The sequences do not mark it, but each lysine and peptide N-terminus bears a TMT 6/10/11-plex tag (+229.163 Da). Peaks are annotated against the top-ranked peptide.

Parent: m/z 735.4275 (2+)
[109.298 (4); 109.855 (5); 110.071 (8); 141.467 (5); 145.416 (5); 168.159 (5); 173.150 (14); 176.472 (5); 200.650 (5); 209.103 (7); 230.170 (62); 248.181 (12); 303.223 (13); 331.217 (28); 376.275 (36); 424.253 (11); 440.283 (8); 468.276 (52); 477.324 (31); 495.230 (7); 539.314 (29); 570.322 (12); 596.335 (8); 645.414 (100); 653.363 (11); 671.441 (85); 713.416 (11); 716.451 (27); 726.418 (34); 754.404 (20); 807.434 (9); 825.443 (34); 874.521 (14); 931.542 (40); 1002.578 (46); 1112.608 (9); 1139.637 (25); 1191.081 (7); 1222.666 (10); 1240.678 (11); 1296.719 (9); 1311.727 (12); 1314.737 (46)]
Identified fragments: 645.414 -> y_4 | 230.170 -> tag ion | 468.276 -> b_2 | 1002.578 -> y_9 | 931.542 -> y_8 | 376.275 -> y_1 | 825.443 -> b_7 | 726.418 -> prec-H2O++ | 477.324 -> y_2 | 539.314 -> b_3 | 331.217 -> b_1 | 716.451 -> y_5 | 1139.637 -> y_10 | 754.404 -> b_6 | 874.521 -> y_7 | 303.223 -> a_1 | 570.322 -> y_10++ | 653.363 -> b_5 | 807.434 -> b_7-H2O | 110.071 -> imm. H | 596.335 -> b_4 | 440.283 -> a_2 | 209.103 -> HA internal
ID: THAGGTAPATK
Confidence in the match: 99%
Mods: only the fixed ones
Theoretical neutral mass: 1468.8404 Da
Intensity explained: 70%
Backbone bonds with an ion: 9 of 10
From protein: Calpastatin (CAST, A0A8C0N720)
Protein positions: 60-70
Species: Canis lupus
Measured neutral mass: 1468.840 Da
Order not fixed by the main ion series: P8-A9

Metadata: Species sampled: Canis lupus familiaris. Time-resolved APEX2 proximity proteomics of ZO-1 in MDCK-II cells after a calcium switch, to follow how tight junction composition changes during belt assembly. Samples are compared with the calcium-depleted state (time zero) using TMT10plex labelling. The sample: strain: MDCK-II. The digesting enzyme was trypsin. Mass spectrometer used: Orbitrap Fusion Lumos.